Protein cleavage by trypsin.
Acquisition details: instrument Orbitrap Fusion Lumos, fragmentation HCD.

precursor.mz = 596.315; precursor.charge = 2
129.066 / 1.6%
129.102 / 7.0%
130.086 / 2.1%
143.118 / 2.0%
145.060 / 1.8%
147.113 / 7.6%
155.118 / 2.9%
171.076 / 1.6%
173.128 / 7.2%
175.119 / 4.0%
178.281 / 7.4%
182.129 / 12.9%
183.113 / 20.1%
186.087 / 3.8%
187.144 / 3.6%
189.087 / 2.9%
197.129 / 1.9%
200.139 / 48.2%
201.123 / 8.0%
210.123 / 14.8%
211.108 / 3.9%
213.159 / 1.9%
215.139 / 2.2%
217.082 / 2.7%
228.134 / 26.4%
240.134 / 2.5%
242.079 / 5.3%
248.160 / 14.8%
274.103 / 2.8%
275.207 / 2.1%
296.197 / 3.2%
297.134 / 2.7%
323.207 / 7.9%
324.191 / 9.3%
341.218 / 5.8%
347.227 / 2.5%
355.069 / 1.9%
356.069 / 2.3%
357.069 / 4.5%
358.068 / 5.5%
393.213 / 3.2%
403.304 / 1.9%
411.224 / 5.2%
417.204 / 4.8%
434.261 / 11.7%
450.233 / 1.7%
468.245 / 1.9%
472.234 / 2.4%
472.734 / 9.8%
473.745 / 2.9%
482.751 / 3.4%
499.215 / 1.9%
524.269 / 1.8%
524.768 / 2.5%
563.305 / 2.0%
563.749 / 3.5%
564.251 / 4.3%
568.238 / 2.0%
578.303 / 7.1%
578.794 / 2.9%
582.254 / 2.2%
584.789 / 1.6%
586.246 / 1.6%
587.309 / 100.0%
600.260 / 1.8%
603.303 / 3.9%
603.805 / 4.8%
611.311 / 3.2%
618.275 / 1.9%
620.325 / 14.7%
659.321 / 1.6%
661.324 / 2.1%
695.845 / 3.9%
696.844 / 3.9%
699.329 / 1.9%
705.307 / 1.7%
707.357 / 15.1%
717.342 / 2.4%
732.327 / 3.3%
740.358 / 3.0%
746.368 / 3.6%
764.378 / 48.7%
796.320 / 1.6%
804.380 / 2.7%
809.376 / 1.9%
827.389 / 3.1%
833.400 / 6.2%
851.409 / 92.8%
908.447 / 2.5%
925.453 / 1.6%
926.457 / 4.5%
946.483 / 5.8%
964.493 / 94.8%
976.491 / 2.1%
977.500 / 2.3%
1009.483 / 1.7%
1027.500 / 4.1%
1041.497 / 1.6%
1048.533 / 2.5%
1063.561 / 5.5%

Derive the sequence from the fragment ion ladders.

The precursor has m/z 596.315 and charge 2+, which gives a neutral mass of 1190.615 Da.

The y ladder begins at 19.018 (water plus a proton) and is read from the C-terminus:
y1 147.113: +128.095 = K
y2 248.160: +101.047 = T
y3 347.227: +99.067 = V
y4 434.261: +87.034 = S
y5 563.305: +129.044 = E
y6 620.325: +57.020 = G
y7 707.357: +87.032 = S
y8 764.378: +57.021 = G
y9 851.409: +87.031 = S
y10 964.493: +113.084 = L/I
y11 1063.561: +99.068 = V
From the last y ion up to MH+: 128.06 = Q

From a start of one proton (1.007), the b ions read from the N-terminal end:
b2 228.134: +227.127 = a gap that could be A + R, or L/I + N, or Q + V
b3 341.218: +113.084 = L/I

The match is QVLSGSGESVTK (calculated mass 1190.614 Da). These steps cannot tell L from I.

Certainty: 0.99
Ion assignments: 129.102 -> y1-H2O; 130.086 -> y1-NH3; 145.060 -> internal SG; 147.113 -> y1; 173.128 -> internal LS-CO; 183.113 -> internal LS-H2O; 189.087 -> internal ES-CO; 200.139 -> a2; 201.123 -> internal LS; 210.123 -> b2-H2O; 211.108 -> b2-NH3; 213.159 -> internal VL; 217.082 -> internal ES; 228.134 -> b2; 248.160 -> y2; 274.103 -> internal SGE; 323.207 -> b3-H2O; 324.191 -> b3-NH3; 341.218 -> b3; 347.227 -> y3; 411.224 -> b4-NH3; 417.204 -> y9-H2O++; 434.261 -> y4; 468.245 -> b5-NH3; 473.745 -> y10-H2O++; 482.751 -> y10++; 563.305 -> y5; 587.309 -> prec-H2O++; 603.303 -> y6-NH3; 611.311 -> b7-H2O; 620.325 -> y6; 707.357 -> y7; 740.358 -> b8-H2O; 746.368 -> y8-H2O; 764.378 -> y8; 827.389 -> b9-H2O; 833.400 -> y9-H2O; 851.409 -> y9; 926.457 -> b10-H2O; 946.483 -> y10-H2O; 964.493 -> y10; 1027.500 -> b11-H2O; 1063.561 -> y11